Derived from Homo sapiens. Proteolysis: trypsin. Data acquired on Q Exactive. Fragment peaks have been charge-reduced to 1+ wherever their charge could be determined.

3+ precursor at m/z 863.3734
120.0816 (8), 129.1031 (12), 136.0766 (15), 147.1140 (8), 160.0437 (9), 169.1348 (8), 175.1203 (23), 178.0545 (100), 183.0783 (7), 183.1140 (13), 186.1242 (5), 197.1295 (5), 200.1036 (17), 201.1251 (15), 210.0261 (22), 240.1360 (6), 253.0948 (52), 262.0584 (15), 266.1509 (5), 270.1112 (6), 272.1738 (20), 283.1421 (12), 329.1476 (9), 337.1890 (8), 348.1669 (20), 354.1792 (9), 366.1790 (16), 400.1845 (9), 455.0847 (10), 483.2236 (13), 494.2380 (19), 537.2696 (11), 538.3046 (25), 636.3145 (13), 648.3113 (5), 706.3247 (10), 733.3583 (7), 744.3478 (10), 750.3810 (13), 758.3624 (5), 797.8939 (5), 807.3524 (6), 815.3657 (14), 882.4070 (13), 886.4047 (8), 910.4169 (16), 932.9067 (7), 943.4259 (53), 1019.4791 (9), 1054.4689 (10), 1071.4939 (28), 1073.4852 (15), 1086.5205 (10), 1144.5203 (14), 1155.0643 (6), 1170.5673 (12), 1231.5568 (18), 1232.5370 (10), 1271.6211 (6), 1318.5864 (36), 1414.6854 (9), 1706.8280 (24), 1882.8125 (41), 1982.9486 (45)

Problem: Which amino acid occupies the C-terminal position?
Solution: R, arginine.

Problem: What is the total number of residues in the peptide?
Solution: Its length is 23 residues.

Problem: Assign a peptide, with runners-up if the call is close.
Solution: HDLQPDPGDGTHSSAYC(+57.02)PDYTVR 0.99

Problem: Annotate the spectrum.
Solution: 136.0766 imm. Y | 175.1203 y1+ | 253.0948 b2+ | 270.1112 DPG internal | 348.1669 b3-H2O+ | 366.1790 b3+ | 494.2380 b4+ | 538.3046 y4+ | 636.3145 y5-NH3+ | 706.3247 b6+ | 733.3583 y6-NH3+ | 750.3810 y6+ | 807.3524 y14++ | 910.4169 y7+ | 932.9067 y17-H2O++ | 1073.4852 y8+ | 1144.5203 y9+ | 1231.5568 y10+ | 1318.5864 y11+ | 1882.8125 y17+

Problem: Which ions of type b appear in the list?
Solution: b2, b3, b4 and b6.

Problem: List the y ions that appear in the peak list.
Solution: y1, y4, y6, y7, y8, y9, y10, y11, y14 and y17.

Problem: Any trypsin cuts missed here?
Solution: There are none.

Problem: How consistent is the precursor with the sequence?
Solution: m/z calculated: 863.3751. Resulting error: -1.9 ppm.